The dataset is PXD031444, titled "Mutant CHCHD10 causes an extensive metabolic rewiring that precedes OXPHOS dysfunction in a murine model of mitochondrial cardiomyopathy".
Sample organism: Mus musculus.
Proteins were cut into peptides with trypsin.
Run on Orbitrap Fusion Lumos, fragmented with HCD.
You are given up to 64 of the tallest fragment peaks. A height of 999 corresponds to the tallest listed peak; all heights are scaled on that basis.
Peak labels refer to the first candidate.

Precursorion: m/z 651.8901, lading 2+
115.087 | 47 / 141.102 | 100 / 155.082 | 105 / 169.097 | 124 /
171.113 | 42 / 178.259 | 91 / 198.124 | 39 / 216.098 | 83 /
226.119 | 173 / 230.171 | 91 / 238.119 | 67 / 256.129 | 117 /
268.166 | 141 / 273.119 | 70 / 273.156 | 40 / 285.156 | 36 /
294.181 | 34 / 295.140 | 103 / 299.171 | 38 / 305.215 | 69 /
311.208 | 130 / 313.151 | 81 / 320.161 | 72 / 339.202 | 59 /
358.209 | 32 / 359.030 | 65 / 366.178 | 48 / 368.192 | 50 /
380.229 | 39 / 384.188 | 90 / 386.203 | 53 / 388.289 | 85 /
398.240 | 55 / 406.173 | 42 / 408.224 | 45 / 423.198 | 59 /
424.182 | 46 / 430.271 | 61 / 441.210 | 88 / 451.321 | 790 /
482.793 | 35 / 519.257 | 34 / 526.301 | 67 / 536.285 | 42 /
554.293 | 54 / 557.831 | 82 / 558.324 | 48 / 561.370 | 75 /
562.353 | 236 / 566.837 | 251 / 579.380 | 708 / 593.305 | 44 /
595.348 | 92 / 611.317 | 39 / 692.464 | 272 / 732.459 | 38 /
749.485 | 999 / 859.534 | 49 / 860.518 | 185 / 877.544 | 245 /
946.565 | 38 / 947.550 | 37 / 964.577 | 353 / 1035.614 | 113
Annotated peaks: 171.113 -> int LG, 299.171 -> int GLGA, 305.215 -> whole tag, 398.240 -> int NILG, 423.198 -> b4-H2O, 424.182 -> b4-NH3, 441.210 -> b4, 451.321 -> y1, 526.301 -> a5, 536.285 -> b5-H2O, 554.293 -> b5, 561.370 -> y3-H2O, 562.353 -> y3-NH3, 579.380 -> y3, 593.305 -> b6-H2O, 611.317 -> b6, 692.464 -> y4, 732.459 -> y5-NH3, 749.485 -> y5
Likeliest peptide: [Acetyl]-GNNILGLGAK[TMTpro] (confidence 65%) or [Acetyl]-GNNILLGGAK[TMTpro] (confidence 10%) or none of these (confidence 25%)
The peaks leave doubt about the order of one residue pair.